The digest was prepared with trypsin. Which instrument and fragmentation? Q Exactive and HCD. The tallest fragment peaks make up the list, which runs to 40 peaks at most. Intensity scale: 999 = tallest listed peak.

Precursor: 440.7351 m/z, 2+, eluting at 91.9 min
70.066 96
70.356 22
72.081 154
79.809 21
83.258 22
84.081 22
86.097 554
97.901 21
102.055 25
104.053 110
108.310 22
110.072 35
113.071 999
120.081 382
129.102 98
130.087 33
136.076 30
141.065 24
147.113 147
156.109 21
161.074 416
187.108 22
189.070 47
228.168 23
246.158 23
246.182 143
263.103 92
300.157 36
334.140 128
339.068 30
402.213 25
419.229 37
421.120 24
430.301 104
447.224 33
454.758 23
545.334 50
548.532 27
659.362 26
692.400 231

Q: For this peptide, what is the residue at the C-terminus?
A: Lysine, K.

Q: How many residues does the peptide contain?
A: Peptide length = 8 residues.

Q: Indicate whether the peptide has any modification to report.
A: No reportable modification.

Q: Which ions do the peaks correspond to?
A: 72.081: imm. V; 84.081: imm. K-17; 86.097: imm. L/I; 104.053: imm. M; 120.081: imm. F; 129.102: y1-18; 130.087: y1-17; 147.113: y1; 161.074: a2; 189.070: b2; 246.182: y2; 263.103: internal FD; 300.157: internal DAL; 334.140: internal FDA; 430.301: y4; 447.224: internal FDAL; 545.334: y5; 692.400: y6

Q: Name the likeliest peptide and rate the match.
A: GMFDALVK (secure, 99%)

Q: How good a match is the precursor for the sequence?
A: The computed m/z is 440.7335; the error is therefore +3.7 ppm.

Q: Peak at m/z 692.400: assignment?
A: The peak at m/z 692.400 comes from y6, that is, the last 6 residues (FDALVK), charge 1+.

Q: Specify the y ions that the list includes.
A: y1, y2, y4, y5 and y6.

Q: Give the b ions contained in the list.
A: b2.